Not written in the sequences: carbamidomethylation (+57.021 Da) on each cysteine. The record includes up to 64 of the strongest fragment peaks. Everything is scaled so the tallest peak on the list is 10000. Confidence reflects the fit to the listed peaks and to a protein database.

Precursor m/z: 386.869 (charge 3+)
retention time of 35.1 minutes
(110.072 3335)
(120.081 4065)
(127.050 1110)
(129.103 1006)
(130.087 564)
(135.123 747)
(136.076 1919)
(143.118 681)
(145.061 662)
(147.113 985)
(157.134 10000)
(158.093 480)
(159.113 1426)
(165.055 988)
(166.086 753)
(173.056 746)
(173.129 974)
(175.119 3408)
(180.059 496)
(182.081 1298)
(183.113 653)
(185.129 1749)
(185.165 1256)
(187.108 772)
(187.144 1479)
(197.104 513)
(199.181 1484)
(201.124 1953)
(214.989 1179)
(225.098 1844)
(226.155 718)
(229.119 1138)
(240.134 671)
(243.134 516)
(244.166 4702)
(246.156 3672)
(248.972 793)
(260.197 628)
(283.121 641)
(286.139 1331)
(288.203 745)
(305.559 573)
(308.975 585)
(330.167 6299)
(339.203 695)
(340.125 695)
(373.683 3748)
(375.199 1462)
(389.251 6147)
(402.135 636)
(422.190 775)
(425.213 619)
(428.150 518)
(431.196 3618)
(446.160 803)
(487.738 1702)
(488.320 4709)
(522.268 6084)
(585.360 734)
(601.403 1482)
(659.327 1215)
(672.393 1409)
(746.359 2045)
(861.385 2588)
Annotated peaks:
* 175.119 = y1
* 246.156 = y2
* 375.199 = y3
* 522.268 = y4
* 659.327 = y5
* 330.167 = y5(2+)
* 746.359 = y6
* 373.683 = y6(2+)
* 861.385 = y7
* 431.196 = y7(2+)
* 487.738 = y8(2+)
* 185.129 = b2
* 158.093 = y1-17
* 422.190 = y7-18(2+)
* 157.134 = a2
* 197.104 = internal SH-28
* 201.124 = internal ID-28
* 225.098 = internal SH
* 229.119 = internal ID
* 340.125 = internal DSH
* 110.072 = immonium H
* 120.081 = immonium F
Likeliest peptide: ALIDSHFEAR (prob. 0.99)
Mods: none
Molecular formula: C51H79N15O16
Calculated monoisotopic mass: 1157.5829 Da
Intensity explained: 55%
Bonds covered: 8 of 9
From protein: Troponin T, fast skeletal muscle (Tnnt3, Q9QZ47)
Position in protein: 87-96
Species: Mus musculus
Termini: one end was not made by the enzyme

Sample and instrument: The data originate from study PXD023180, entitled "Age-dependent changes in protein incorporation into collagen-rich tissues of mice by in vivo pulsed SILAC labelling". The sample was prepared from Mus musculus. Conditions of this sample: treatment: pulsed SILAC heavy lysine diet. Protease: trypsin. Fragmentation = HCD.